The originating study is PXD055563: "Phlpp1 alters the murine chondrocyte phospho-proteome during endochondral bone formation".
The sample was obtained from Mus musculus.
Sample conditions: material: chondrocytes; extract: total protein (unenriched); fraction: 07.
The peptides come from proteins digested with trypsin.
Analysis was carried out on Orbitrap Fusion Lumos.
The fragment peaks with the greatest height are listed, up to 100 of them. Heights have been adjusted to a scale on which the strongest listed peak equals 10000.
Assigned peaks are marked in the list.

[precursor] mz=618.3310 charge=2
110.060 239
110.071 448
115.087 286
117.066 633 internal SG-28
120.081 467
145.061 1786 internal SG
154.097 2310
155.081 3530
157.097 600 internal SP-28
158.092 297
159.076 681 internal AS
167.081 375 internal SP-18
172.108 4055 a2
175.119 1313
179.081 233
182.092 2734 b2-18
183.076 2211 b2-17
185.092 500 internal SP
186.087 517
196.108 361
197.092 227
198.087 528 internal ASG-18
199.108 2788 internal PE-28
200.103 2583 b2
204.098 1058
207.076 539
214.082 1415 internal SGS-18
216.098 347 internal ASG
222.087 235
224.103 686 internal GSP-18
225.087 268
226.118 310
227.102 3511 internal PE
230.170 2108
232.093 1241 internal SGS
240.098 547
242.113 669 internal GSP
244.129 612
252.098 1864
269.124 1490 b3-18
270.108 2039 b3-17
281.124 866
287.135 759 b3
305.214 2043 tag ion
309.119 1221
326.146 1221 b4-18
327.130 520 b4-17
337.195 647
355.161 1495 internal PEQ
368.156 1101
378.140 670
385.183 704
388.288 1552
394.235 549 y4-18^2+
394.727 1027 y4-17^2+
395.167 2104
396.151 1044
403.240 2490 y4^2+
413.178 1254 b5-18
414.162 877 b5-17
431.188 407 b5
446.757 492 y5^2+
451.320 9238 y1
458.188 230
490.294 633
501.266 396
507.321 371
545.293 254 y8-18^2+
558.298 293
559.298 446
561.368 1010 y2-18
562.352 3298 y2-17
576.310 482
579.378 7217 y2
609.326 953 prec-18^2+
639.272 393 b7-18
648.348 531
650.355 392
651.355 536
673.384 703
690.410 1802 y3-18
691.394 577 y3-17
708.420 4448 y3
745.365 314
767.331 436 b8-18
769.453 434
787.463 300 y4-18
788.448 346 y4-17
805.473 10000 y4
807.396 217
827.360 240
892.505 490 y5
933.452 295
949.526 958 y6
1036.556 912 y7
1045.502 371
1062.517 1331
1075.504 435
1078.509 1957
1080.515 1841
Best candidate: QASGSPEQK(+304.21) [confident, 99%]
Modifications: a TMTpro tag on K9
Theoretical neutral mass: 1234.6478 Da
Precursor mass error: -0.3 ppm
Share of listed intensity explained: 68%
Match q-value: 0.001
Protein match: Leucine-rich repeat flightless-interacting protein 1 (Lrrfip1, Q3UZ39)